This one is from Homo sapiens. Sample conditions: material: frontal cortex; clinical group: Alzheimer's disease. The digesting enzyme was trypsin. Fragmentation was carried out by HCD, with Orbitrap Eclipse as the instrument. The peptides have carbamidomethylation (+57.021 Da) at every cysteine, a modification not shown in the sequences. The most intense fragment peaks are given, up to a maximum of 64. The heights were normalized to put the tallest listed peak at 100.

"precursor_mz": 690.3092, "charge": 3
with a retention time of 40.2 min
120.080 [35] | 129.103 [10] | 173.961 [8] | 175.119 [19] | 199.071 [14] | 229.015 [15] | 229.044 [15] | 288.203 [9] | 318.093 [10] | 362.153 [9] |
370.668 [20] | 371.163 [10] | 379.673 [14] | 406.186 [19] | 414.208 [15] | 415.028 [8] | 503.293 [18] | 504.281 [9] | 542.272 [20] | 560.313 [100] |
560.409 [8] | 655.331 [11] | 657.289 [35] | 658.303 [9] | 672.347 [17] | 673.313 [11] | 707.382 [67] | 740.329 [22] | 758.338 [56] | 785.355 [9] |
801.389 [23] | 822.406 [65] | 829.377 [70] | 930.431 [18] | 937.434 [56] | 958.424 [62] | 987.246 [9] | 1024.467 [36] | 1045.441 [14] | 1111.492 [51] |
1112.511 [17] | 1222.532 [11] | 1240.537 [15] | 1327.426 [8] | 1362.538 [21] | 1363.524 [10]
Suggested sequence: REQQDTAESSDDFGSQLR, 99%
Precursor error: -1.7 ppm
Taxon: Homo sapiens
Order not shown by the fragments: R1-Q3, S15-Q16
Peak identities: 120.08 (imm F), 175.12 (y1), 288.20 (y2), 318.09 (int. SDD), 370.67 (b6-H2O++), 371.16 (b6-NH3++), 379.67 (b6++), 406.19 (b7-H2O++), 414.21 (b3), 503.29 (y4), 542.27 (b4), 560.31 (y5), 657.29 (b5), 707.38 (y6), 740.33 (b6-H2O), 758.34 (b6), 822.41 (y7), 829.38 (b7), 937.43 (y8), 958.42 (b8), 1024.47 (y9), 1045.44 (b9), 1111.49 (y10), 1222.53 (y11-H2O), 1240.54 (y11), 1362.54 (b12)